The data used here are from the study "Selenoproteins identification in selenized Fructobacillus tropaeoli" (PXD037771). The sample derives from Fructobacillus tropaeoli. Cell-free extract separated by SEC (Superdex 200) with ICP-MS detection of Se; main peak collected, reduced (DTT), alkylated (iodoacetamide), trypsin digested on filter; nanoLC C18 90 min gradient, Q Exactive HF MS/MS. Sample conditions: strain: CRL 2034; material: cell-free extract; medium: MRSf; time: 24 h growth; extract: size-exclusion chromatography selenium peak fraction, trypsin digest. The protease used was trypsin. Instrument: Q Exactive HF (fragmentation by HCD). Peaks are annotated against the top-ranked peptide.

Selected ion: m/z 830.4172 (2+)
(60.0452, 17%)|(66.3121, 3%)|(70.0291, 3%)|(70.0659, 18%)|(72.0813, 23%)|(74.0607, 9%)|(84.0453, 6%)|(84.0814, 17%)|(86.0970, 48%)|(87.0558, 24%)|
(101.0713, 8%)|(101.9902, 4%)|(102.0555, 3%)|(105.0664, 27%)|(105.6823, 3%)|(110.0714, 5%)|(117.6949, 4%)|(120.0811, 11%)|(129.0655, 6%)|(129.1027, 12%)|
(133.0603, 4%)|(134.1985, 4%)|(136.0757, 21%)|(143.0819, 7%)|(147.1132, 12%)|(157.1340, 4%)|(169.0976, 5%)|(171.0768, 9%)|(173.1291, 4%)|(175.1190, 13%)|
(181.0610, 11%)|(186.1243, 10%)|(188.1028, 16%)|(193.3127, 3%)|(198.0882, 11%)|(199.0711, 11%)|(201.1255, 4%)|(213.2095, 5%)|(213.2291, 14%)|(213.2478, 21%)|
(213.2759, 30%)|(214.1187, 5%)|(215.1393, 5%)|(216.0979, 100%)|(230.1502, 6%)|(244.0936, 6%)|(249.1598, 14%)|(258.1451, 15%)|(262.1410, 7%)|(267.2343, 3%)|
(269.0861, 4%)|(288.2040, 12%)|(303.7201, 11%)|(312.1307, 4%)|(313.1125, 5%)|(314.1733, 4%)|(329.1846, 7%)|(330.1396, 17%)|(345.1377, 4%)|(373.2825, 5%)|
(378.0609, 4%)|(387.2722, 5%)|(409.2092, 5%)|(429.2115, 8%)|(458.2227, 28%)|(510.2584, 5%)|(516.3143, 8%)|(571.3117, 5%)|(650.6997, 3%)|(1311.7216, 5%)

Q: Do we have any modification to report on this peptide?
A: No, there is none to report.

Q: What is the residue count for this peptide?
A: 14 residues in total.

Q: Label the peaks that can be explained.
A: 175.1190: y1, 288.2040: y2, 387.2722: y3, 516.3143: y4, 216.0979: b2, 330.1396: b3, 429.2115: b4, 198.0882: b2-H2O, 199.0711: b2-NH3, 312.1307: b3-H2O, 313.1125: b3-NH3, 87.0558: a1, 188.1028: a2, 72.0813: immonium V, 74.0607: immonium T, 84.0453: immonium E-H2O, 86.0970: immonium L/I, 101.0713: immonium Q, 102.0555: immonium E

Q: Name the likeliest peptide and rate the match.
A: NTNVDTELQEEVIR - 99%

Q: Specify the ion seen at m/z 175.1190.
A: Peak m/z 175.1190 -> y1: the last residue (R), charge 1+.

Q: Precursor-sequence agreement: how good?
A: The calculated m/z comes out at 830.4128, for an error of +5.2 ppm.

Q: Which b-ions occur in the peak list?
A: b2, b3 and b4.

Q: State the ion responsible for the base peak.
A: That's b2 at m/z 216.0979, in other words the first 2 residues (NT), charge 1+.